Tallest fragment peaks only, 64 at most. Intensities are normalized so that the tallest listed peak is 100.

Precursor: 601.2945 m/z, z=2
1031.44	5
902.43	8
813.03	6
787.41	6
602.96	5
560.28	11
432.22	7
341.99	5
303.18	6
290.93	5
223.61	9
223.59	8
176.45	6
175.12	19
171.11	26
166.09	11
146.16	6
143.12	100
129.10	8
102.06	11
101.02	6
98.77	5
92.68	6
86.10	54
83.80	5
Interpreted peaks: {"y1 +R": 175.12, "y3 +GA": 303.18, "y4 +E": 432.22, "y5 +Q": 560.28, "y7 +NL": 787.41, "y8 +D": 902.43, "b2 +GI": 171.11, "a2": 143.12, "immonium L/I": 86.10, "immonium E": 102.06}
Putative peptide: GIEDNLQEGAR
Estimated probability: 0.99
PTMs: none
Chemical formula: C48H80N16O20
Precursor error: +0.8 ppm
Matched intensity: 72%
From protein: Actin cytoskeleton-regulatory complex protein PAN1 (SMACR_05347, A0A8S8ZSI4)
Observed mass: 1200.574 Da

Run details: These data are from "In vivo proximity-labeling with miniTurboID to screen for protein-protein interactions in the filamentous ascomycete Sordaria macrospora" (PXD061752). Material from Sordaria macrospora was analysed. Proximity labeling (BioID) with a smaller miniTurboID biotin ligase was tested in the filamentous fungus Sordaria macrospora, using the STRIPAK interactor SCI1 as bait. Strains expressing SCI1-TurboID, SCI1-miniTurboID (complementing a sci1 deletion) or free TurboID (control) were grown in three biological replicates, and biotinylated proteins were enriched and identified by label-free LC-MS. Sample conditions: material: mycelium, biotin affinity-enriched proteins; medium: Biomalt maize medium. Protease for the digest: trypsin. Spectrometer: Q Exactive HF. Note that fragments of known charge are reported as if singly charged.